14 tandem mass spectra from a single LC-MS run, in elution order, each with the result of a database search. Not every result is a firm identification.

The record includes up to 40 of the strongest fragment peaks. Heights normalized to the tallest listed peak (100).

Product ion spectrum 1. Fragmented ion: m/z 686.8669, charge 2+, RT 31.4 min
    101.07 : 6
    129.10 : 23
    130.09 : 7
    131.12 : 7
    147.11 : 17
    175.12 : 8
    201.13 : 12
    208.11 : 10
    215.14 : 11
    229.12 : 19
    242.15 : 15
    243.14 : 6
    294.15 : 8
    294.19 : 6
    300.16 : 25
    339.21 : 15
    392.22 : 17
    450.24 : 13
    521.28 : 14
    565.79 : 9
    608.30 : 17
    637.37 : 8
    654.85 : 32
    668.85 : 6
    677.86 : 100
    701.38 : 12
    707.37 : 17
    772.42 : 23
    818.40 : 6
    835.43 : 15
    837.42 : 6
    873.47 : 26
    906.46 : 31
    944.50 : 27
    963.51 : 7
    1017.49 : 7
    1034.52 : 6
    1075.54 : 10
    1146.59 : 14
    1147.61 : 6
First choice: QPLQAQVTDSGTK
How sure: near certain
Chemical formula: C57H97N17O22
Bonds covered: 8 of 12
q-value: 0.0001
Neutral mass: 1371.719 Da
Ions assigned:
101.07: a1
129.10: y1-18
130.09: y1-17
147.11: y1
201.13: VT internal
208.11: b2-18
242.15: LQ internal
339.21: b3
392.22: y4
450.24: b4-17
521.28: b5-17
608.30: y6
637.37: PLQAQV internal
677.86: precursor-18^2
707.37: y7
818.40: y8-17
835.43: y8
906.46: y9
963.51: b9-18
1017.49: y10-17
1034.52: y10
1147.61: y11
Likely also present: VEAMATANANQVR (2+, m/z 687.85): y1 175.12, b2 229.12, b3 300.16, y6 701.38, y7 772.42, y8 873.47, y9 944.50, y10 1075.54, y11 1146.59

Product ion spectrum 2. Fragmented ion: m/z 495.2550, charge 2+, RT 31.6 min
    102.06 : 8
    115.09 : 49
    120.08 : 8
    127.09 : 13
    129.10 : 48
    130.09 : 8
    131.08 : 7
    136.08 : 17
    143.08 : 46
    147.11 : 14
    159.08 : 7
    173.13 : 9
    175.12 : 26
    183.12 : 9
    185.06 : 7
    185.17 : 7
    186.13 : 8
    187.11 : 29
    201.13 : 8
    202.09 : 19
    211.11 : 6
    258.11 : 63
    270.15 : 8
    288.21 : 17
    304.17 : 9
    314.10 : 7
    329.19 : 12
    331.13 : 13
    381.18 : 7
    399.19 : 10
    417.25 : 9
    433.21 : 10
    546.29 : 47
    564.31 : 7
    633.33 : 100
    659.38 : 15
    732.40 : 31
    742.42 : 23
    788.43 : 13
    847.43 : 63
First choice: AADVSEEIR
How sure: near certain
Chemical formula: C40H68N12O17
Bonds covered: 7 of 8
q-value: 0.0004
Neutral mass: 988.495 Da
Ions assigned:
102.06: immonium E
115.09: a2
143.08: b2
175.12: y1
187.11: VS internal
258.11: b3
288.21: y2
417.25: y3
546.29: y4
633.33: y5
732.40: y6
847.43: y7

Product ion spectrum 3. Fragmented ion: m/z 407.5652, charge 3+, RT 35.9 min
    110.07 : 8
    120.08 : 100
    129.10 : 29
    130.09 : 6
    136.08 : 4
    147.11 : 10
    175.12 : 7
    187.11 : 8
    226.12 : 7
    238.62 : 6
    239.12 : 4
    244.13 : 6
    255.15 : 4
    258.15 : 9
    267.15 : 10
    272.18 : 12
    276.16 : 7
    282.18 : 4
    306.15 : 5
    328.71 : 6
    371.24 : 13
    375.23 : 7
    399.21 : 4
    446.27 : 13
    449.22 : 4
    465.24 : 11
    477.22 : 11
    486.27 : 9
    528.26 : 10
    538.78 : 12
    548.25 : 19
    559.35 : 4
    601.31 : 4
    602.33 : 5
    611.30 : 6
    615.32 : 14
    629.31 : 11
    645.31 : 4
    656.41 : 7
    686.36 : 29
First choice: QDLHAPLAVEK
How sure: near certain
Chemical formula: C54H89N15O17
Bonds covered: 6 of 10
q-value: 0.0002
Neutral mass: 1219.674 Da
Ions assigned:
110.07: immonium H
129.10: y1-18
130.09: y1-17
147.11: y1
238.62: b4-18^2
258.15: y2-18
276.16: y2
282.18: APL internal
328.71: y6^2
375.23: y3
446.27: y4
477.22: b4-17
548.25: b5-17
559.35: y5
645.31: b6-17
656.41: y6

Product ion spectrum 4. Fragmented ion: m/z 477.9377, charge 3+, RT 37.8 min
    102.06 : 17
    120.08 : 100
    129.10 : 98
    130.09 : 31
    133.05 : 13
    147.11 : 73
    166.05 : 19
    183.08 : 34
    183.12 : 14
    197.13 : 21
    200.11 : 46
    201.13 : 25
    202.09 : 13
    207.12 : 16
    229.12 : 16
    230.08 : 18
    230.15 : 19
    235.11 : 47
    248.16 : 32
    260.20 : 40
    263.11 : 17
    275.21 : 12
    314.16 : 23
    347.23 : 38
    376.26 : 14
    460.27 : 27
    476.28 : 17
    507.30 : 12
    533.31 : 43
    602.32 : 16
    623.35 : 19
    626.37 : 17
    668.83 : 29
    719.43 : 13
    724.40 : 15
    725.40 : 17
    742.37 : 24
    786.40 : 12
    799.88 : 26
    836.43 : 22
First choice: RVALGEC[Carbamidomethyl]IGTTVR
How sure: very likely
Chemical formula: C59H106N20O19S
Bonds covered: 4 of 12
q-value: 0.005
Neutral mass: 1430.791 Da
Ions assigned:
476.28: y4
533.31: y5
626.37: b6
786.40: b7

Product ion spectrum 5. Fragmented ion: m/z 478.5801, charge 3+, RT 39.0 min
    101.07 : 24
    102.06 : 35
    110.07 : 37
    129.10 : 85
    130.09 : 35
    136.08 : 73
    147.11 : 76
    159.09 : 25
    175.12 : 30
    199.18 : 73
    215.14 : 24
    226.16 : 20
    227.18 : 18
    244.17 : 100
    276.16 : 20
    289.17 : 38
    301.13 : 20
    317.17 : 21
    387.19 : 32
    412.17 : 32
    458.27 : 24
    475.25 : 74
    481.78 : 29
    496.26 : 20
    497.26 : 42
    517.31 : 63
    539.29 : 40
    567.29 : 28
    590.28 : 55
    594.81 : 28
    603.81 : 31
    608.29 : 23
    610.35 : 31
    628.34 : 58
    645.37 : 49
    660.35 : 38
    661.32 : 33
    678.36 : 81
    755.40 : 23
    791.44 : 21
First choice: LNYHFEESAVPK
How sure: toss-up
Neutral mass: 1432.718 Da
Ions assigned:
110.07: immonium H
130.09: y1-17
136.08: immonium Y
147.11: y1
244.17: y2

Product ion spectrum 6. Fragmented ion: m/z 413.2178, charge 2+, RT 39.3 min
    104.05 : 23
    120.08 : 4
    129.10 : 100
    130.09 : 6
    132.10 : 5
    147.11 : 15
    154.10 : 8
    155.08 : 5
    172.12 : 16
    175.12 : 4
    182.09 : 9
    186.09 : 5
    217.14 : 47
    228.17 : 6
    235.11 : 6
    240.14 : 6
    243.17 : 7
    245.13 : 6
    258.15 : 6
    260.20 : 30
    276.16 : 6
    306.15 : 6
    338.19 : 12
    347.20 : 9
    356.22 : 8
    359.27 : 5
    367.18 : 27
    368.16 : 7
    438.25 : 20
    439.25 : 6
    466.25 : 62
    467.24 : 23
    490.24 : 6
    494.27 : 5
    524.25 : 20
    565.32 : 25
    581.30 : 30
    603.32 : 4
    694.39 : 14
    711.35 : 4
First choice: MLSFAEK
How sure: near certain
Chemical formula: C37H60N8O11S
Bonds covered: 6 of 6
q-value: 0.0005
Neutral mass: 824.421 Da
Ions assigned:
104.05: immonium M
120.08: immonium F
129.10: y1-18
130.09: y1-17
147.11: y1
217.14: a2
245.13: b2
258.15: y2-18
276.16: y2
306.15: SFA internal
347.20: y3
494.27: y4
581.30: y5
694.39: y6

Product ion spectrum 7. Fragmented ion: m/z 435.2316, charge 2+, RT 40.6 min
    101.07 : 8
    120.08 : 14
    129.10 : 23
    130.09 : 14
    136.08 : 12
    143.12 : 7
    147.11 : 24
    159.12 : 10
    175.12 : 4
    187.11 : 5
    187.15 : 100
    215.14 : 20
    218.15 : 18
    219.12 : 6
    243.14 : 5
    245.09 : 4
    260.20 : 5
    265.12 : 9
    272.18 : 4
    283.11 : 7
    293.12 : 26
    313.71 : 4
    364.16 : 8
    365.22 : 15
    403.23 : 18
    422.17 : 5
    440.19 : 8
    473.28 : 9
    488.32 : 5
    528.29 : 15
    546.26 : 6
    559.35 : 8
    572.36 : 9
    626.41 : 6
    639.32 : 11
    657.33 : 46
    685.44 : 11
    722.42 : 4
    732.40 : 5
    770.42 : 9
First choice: M[Oxidation]YADLLK
How sure: near certain
Chemical formula: C39H64N8O12S
Bonds covered: 5 of 6
Neutral mass: 868.449 Da
Ions assigned:
129.10: y1-18
130.09: y1-17
136.08: immonium Y
147.11: y1
260.20: y2
283.11: a2
403.23: precursor-64^2
488.32: y4
546.26: b5-64
559.35: y5
722.42: y6

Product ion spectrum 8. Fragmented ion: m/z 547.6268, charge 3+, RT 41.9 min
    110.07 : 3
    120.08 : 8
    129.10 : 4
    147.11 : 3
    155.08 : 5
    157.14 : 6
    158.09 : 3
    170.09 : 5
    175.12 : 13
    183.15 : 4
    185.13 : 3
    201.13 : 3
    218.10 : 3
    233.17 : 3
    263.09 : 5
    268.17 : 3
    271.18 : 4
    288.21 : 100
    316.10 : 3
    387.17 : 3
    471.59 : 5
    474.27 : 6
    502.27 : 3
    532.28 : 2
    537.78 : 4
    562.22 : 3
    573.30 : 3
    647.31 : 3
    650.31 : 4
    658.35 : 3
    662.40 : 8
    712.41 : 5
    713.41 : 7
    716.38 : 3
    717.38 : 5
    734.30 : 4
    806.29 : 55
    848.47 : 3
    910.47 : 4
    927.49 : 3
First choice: LDPGLAFGTGTHPTTR
How sure: very likely
Chemical formula: C72H113N21O23
Bonds covered: 6 of 15
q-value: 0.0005
Neutral mass: 1639.859 Da
Ions assigned:
110.07: immonium H
120.08: immonium F
158.09: y1-17
175.12: y1
201.13: a2
471.59: y14^3
474.27: y4
537.78: y10^2
573.30: y11^2
658.35: y13^2

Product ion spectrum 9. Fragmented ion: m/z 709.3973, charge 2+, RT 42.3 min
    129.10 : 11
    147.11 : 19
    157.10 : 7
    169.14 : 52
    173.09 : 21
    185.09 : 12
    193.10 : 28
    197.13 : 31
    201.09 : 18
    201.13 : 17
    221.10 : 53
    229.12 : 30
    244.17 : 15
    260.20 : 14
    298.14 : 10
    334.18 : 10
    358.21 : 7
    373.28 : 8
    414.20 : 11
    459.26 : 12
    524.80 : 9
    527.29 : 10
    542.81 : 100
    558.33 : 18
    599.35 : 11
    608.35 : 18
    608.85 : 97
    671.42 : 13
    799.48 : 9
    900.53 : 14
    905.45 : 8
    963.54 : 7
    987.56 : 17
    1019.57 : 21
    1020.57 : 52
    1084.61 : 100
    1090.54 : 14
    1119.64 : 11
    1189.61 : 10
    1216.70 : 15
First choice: GYIPSTQIVTNPK
How sure: near certain
Chemical formula: C64H104N16O20
Bonds covered: 11 of 12
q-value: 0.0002
Neutral mass: 1416.780 Da
Ions assigned:
129.10: y1-18
147.11: y1
157.10: PS-28 internal
185.09: PS internal
193.10: a2
201.13: VT internal
221.10: b2
244.17: y2
334.18: b3
358.21: y3
414.20: PSTQ internal
459.26: y4
527.29: PSTQI internal
542.81: y10^2
558.33: y5
599.35: y11^2
671.42: y6
799.48: y7
900.53: y8
987.56: y9
1084.61: y10

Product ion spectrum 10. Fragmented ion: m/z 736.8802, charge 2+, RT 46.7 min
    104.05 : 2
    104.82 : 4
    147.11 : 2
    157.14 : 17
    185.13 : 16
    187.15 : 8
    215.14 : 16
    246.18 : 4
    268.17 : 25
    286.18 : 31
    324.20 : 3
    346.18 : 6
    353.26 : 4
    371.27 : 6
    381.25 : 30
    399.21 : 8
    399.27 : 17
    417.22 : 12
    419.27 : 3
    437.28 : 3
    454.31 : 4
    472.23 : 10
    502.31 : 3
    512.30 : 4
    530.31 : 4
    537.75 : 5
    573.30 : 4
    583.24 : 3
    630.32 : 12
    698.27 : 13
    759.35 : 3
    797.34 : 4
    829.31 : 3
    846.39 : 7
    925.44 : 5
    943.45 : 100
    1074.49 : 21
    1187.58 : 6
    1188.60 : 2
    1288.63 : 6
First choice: AITLMPSEGPDDVK
How sure: near certain
Chemical formula: C63H105N15O23S
Bonds covered: 10 of 13
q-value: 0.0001
Neutral mass: 1471.746 Da
Ions assigned:
104.05: immonium M
147.11: y1
157.14: a2
185.13: b2
187.15: IT-28 internal
215.14: IT internal
246.18: y2
268.17: b3-18
286.18: b3
346.18: TLM internal
371.27: a4
381.25: b4-18
399.27: b4
472.23: y9^2
502.31: a5
512.30: b5-18
530.31: b5
537.75: y10^2
573.30: y5
583.24: PSEGPD internal
630.32: y6
759.35: y7
846.39: y8
925.44: y9-18
943.45: y9
1074.49: y10
1187.58: y11
1288.63: y12

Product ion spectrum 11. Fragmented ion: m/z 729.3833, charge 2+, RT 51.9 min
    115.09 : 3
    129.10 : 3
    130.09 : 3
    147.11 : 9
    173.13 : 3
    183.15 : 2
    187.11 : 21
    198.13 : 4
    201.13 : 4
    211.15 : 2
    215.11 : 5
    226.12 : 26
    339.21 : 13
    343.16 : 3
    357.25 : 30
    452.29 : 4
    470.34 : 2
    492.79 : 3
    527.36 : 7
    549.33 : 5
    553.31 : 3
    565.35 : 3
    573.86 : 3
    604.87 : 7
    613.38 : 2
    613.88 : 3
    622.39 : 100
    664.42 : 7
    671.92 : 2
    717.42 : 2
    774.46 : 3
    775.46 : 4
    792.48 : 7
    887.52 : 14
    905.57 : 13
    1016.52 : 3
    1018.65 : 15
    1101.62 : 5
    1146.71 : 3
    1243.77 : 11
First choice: DLNVSQFSTATFK
How sure: very likely
Chemical formula: C65H100N16O22
Bonds covered: 3 of 12
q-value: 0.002
Neutral mass: 1456.752 Da
Ions assigned:
130.09: y1-17
147.11: y1
201.13: a2
343.16: b3
1016.52: y9

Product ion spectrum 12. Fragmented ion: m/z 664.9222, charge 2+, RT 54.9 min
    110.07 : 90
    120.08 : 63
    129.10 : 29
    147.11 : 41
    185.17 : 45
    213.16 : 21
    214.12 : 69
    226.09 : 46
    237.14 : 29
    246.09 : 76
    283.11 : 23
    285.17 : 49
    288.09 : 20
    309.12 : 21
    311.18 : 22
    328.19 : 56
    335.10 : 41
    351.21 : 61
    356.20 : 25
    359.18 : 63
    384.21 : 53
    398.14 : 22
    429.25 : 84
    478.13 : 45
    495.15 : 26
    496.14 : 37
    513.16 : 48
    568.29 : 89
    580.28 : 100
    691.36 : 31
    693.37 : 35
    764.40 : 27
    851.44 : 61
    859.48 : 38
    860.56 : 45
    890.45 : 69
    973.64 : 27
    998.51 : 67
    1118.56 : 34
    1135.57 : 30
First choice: VNAAITTTLLLAK
How sure: very likely
Chemical formula: C60H109N15O18
Bonds covered: 4 of 12
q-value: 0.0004
Neutral mass: 1327.830 Da
Ions assigned:
129.10: y1-18
147.11: y1
214.12: b2
356.20: b4
860.56: y8
973.64: y9

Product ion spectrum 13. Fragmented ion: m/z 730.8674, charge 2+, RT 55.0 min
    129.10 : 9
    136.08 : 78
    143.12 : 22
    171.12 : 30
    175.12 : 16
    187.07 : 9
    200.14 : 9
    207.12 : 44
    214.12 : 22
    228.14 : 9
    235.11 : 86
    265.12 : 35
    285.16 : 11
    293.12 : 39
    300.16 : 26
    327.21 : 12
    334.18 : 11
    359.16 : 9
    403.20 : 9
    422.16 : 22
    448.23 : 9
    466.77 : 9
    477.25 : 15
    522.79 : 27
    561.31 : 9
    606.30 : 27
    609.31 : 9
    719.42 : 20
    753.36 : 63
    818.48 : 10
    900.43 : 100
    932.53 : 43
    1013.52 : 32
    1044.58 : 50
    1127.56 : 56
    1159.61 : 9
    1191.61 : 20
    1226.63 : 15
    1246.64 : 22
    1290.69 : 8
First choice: YAVNLFFENSTR
How sure: very likely
Chemical formula: C67H97N17O20
Bonds covered: 7 of 11
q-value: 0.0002
Neutral mass: 1459.720 Da
Ions assigned:
136.08: immonium Y
143.12: AV-28 internal
171.12: AV internal
175.12: y1
200.14: NL-28 internal
207.12: a2
214.12: VN internal
228.14: NL internal
235.11: b2
285.16: AVN internal
327.21: VNL internal
334.18: b3
448.23: b4
477.25: y4
561.31: b5
753.36: y6
900.43: y7
1013.52: y8
1127.56: y9
1226.63: y10
Likely also present: YEELGELLSDPEVISDTKR (3+, m/z 731.71): b2 293.12, b3 422.16, y6 719.42, y7 818.48, y9 1044.58, y10 1159.61, y11 1246.64

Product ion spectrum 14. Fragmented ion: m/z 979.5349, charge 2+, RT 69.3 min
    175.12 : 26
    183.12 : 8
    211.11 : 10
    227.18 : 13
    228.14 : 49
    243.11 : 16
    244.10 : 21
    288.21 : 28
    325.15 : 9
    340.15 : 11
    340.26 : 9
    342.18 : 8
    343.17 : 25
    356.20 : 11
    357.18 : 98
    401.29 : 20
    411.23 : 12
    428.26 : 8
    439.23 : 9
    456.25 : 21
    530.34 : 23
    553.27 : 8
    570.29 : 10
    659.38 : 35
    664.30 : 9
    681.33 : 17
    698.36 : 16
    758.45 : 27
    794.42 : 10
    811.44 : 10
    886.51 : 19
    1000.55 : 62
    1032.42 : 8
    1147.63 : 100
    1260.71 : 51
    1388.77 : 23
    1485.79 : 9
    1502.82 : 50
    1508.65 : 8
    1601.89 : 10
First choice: INEVNQLFNQVEEILR
How sure: near certain
Chemical formula: C86H140N24O28
Bonds covered: 14 of 15
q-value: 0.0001
Neutral mass: 1957.055 Da
Ions assigned:
175.12: y1
211.11: b2-17
227.18: IL internal
228.14: b2
243.11: NQ internal
244.10: NE internal
288.21: y2
325.15: NEV-18 internal
340.15: b3-17
342.18: VNQ internal
343.17: NEV internal
356.20: NQL internal
357.18: b3
401.29: y3
428.26: a4
439.23: b4-17
456.25: b4
530.34: y4
553.27: b5-17
570.29: b5
659.38: y5
681.33: b6-17
698.36: b6
758.45: y6
794.42: b7-17
811.44: b7
886.51: y7
1000.55: y8
1147.63: y9
1260.71: y10
1388.77: y11
1485.79: y12-17
1502.82: y12
1601.89: y13

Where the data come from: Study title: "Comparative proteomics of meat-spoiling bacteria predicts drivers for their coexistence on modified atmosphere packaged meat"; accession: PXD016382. Sample conditions: material: bacterial cells; medium: meat simulation medium; time: exponential growth phase. Digest: trypsin. The peptide ions were fragmented by HCD; the mass spectrometer was Q Exactive HF-X.